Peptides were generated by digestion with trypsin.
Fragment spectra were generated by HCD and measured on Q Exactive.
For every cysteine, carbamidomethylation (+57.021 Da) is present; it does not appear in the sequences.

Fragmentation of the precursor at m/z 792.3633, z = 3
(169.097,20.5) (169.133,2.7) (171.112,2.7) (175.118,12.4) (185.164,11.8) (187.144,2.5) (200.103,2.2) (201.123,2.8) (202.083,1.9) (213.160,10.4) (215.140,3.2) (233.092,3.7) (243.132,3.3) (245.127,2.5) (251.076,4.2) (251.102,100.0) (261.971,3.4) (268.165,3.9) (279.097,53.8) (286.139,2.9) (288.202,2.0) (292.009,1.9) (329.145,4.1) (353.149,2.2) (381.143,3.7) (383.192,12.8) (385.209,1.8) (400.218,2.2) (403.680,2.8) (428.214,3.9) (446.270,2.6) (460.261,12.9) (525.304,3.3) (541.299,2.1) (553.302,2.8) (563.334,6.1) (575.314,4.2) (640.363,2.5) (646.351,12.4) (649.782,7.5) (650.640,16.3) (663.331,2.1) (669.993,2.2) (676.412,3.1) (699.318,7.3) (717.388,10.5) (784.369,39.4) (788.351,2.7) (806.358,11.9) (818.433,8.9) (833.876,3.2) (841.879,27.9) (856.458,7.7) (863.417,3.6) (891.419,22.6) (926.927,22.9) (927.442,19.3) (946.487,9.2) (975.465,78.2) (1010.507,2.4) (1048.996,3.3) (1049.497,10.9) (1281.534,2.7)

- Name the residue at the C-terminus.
  R = arginine.

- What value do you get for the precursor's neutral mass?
  Taking the proton mass 1.00728 off the m/z and then multiplying by 3 gives 2374.068 Da.

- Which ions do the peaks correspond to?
  internal PA = 169.097; internal AV = 171.112; y1 = 175.118; internal IV-CO = 185.164; internal IV = 213.160; internal FP = 245.127; a2 = 251.102; internal PAV = 268.165; b2 = 279.097; internal AVD = 286.139; internal PAVD = 383.192; internal VDGI = 385.209; y6++ = 403.680; y3 = 460.261; y10++ = 649.782; y17+++ = 650.640; y11++ = 699.318; y13++ = 784.369; y6-H2O = 788.351; y6 = 806.358; y14++ = 841.879; y15++ = 891.419; y16++ = 926.927; y17++ = 975.465; y18++ = 1048.996; y10-NH3 = 1281.534

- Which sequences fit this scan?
  DYFPAVDGIVFMVDACDRER (almost certain, 99%)